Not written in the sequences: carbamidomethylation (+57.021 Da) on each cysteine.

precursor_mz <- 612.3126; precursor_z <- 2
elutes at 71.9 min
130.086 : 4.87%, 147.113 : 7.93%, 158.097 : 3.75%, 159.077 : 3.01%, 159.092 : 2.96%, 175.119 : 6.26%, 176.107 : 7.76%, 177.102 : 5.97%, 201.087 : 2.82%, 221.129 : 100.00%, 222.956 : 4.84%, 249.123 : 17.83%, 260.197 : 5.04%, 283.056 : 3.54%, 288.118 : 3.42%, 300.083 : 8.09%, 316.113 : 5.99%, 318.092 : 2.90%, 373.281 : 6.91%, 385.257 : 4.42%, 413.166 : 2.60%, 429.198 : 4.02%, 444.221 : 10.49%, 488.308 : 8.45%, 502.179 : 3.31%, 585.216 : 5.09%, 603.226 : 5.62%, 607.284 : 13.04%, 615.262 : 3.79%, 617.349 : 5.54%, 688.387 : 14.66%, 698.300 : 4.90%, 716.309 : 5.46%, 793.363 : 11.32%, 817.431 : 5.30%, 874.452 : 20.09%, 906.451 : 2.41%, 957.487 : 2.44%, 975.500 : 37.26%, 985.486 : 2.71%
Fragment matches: 147.113 is y1; 260.197 is y2; 373.281 is y3; 488.308 is y4; 617.349 is y5; 688.387 is y6; 817.431 is y7; 874.452 is y8; 975.500 is y9; 249.123 is b2; 130.086 is y1-17; 957.487 is y9-18; 221.129 is a2; 159.077 is internal-TG; 201.087 is internal-EA; 288.118 is internal-TGE; 316.113 is internal-AED; 429.198 is internal-AEDL
Sequence: TFTGEAEDLLK
Confidence: confident
Modified residues: none | Formula: C54H86N12O20 | Theoretical neutral mass: 1222.6081 Da | Error: +2.1 ppm | Intensity explained: 68% | Backbone bonds with an ion: 9 of 10 | Precursor neutral mass: 1222.611 Da | Residues the ladder does not order: T1-F2

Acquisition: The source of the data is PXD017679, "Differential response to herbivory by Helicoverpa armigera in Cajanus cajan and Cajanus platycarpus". The sample was obtained from Cajanus cajan. Leaf proteomes of pod borer susceptible Cajanus cajan and resistant wild relative Cajanus platycarpus are compared after Helicoverpa armigera herbivory. The design likely includes control and herbivore-fed leaves at time points such as 96 h. Experimental condition: material: leaf. The peptides come from proteins digested with trypsin. Measurements were performed with Q Exactive HF as the instrument.